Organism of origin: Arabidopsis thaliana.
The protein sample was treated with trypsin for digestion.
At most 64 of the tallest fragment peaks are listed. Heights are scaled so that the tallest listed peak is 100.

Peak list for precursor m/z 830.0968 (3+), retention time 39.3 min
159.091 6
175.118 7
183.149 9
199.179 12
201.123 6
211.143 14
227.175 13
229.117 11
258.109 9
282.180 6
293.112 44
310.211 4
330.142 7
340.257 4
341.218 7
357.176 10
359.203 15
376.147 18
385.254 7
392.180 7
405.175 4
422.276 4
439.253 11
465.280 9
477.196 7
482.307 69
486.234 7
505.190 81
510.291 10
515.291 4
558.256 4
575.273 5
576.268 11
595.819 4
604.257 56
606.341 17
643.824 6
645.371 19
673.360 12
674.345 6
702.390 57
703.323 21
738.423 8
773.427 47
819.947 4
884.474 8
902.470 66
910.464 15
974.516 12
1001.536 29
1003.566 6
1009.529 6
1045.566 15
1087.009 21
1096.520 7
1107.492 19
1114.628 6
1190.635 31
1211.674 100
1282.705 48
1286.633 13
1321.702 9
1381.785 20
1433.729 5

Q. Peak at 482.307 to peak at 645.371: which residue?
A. The distance between the peaks is 163.064, which fits the residue mass of tyrosine (Y), 163.063.

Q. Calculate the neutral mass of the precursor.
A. M = (m/z − 1.00728) × 3 = 2487.269 Da.

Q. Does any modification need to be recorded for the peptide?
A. Yes, it has cyclisation to pyroglutamate on the N-terminus.

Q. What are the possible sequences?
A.
- [Gln->pyro-Glu]-QTYEVVEQFVAPLVEAGYPPLR	confident, 99%

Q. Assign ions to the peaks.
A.
175.118	y(1)
183.149	internal-PL-CO
201.123	internal-EV-CO
211.143	internal-PL
229.117	internal-EV
258.109	internal-EQ
282.180	internal-APL
293.112	internal-YE
310.211	internal-PLV
357.176	internal-VEQ
376.147	b(3)
385.254	y(3)
392.180	internal-YEV
405.175	internal-EQF
439.253	internal-PLVE
465.280	y(4)-NH3
477.196	a(4)
482.307	y(4)
505.190	b(4)
510.291	internal-PLVEA
576.268	a(5)
604.257	b(5)
606.341	y(11) 2+
645.371	y(5)
702.390	y(6)
703.323	b(6)
773.427	y(7)
819.947	y(15)-H2O 2+
902.470	y(8)
1001.536	y(9)
1107.492	b(9)
1114.628	y(10)
1211.674	y(11)
1282.705	y(12)
1381.785	y(13)

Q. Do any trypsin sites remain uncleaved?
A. There are none.